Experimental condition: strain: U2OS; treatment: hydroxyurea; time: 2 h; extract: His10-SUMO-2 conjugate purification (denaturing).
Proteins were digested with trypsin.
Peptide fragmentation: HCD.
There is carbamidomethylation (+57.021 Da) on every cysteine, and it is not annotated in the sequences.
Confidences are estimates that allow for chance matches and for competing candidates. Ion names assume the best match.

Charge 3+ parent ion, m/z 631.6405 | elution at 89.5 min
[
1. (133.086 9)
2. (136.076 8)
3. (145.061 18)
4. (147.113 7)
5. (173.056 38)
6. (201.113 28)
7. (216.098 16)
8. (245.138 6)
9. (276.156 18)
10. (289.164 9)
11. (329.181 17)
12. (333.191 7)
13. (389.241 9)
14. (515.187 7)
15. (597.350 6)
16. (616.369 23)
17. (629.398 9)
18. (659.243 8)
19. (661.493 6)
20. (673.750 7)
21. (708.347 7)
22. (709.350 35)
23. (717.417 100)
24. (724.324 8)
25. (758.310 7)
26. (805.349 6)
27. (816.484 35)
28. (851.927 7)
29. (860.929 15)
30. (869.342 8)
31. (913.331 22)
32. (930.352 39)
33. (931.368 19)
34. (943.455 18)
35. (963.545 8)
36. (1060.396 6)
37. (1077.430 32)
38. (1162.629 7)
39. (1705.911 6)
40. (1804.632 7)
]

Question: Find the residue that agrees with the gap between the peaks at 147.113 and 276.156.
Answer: Between the peaks lies a gap of 129.043, matching glutamate (E), for which the residue mass is 129.043.

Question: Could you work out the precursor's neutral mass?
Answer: It comes to 1891.900 Da, via (m/z − 1.00728) × 3.

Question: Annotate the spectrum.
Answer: a1+ = 145.061 | y1+ = 147.113 | b1+ = 173.056 | int TN = 216.098 | y2+ = 276.156 | int TNL = 329.181 | y3+ = 389.241 | int HFDD = 515.187 | y5+ = 616.369 | y6+ = 717.417 | y7+ = 816.484 | y15-H2O++ = 851.927 | y15++ = 860.929 | b8+ = 930.352 | y8+ = 963.545 | b9+ = 1077.430

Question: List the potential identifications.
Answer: [Carbamyl]-EVGSHFDDFVTNLIEK
ID confidence: 99%

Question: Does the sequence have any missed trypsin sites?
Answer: None.

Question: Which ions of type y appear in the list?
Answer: y1, y2, y3, y5, y6, y7, y8 and y15.

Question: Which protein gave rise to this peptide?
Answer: Sterol O-acyltransferase 1 (SOAT1, P35610), residues 68 to 83.